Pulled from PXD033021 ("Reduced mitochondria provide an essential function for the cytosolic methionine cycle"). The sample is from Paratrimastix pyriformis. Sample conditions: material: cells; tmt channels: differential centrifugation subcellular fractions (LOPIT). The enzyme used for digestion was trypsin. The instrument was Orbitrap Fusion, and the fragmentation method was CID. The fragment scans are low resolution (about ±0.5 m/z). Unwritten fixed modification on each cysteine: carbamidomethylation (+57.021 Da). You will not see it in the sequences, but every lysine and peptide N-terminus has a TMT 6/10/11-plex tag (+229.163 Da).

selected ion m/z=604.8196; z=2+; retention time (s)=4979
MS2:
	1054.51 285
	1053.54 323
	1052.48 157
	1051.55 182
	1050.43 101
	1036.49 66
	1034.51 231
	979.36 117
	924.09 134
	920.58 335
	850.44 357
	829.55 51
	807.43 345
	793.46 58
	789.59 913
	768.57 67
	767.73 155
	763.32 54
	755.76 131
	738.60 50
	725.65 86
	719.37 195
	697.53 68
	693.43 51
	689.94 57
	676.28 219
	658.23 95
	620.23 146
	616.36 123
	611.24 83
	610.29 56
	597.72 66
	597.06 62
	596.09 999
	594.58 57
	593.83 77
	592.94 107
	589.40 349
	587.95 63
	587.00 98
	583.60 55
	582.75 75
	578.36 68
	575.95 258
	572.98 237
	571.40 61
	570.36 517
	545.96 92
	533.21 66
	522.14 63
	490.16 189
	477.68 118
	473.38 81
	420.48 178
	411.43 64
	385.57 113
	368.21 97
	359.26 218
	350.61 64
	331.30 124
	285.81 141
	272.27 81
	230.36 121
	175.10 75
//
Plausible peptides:
  EMVSMLNR - 99%
Chemical formula: C47[13C]4H90N13[15N]O15S2 | Calculated monoisotopic mass: 1207.6256 Da | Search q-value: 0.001 | Source protein: Dynamin-related protein (PAPYR_10702, A0ABQ8U805) | Neutral mass: 1207.625 Da | Order taken from the database: none
Interpreted peaks:
- prec-H2O²⁺, 596.09
- y7, 850.44
- b3, 589.40
- b5, 807.43
- b6, 920.58
- b7, 1034.51
- b4, 676.28
- b1, 359.26
- y6, 719.37
- b2, 490.16
- y5, 620.23
- a1, 331.30
- b4-H2O, 658.23
- y1, 175.10
- y4, 533.21